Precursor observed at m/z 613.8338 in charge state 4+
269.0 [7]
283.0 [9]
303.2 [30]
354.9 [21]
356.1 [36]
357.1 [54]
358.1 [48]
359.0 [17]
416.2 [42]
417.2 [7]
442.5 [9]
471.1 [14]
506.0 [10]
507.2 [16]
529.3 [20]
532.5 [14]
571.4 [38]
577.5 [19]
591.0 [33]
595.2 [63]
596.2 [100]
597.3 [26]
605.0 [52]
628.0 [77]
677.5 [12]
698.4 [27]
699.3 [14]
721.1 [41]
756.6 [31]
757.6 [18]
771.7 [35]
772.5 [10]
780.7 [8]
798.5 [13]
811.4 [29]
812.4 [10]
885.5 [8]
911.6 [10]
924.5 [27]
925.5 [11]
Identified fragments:
303.2,y(2)+ +KR
471.1,y(7)++
571.4,y(9)++ +SN
628.0,y(10)++ +L
677.5,y(11)++ +V
721.1,y(12)++ +S
771.7,y(13)++ +T
780.7,y(20)+++
798.5,b(7)+
911.6,b(8)+ +I
591.0,b(11)-H2O++
Best hit: IALQDKEITSVLSNLHE(cam)SNKR (prob. 35%) or IALQDKEITSVLSNLH(cam)ESNKR (prob. 30%) or something unlisted (prob. 35%)
Localization is not certain.
Observed mass: 2451.306 Da

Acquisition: The sample material stems from Saccharomyces cerevisiae. Experimental condition: material: Snf2-GFP affinity purification; extract: GFP nanobody pull-down, in-gel trypsin digest. Proteolysis was carried out with trypsin. The peptides were measured on Orbitrap Fusion. Fragments were measured at unit resolution, so match them within 0.5 m/z.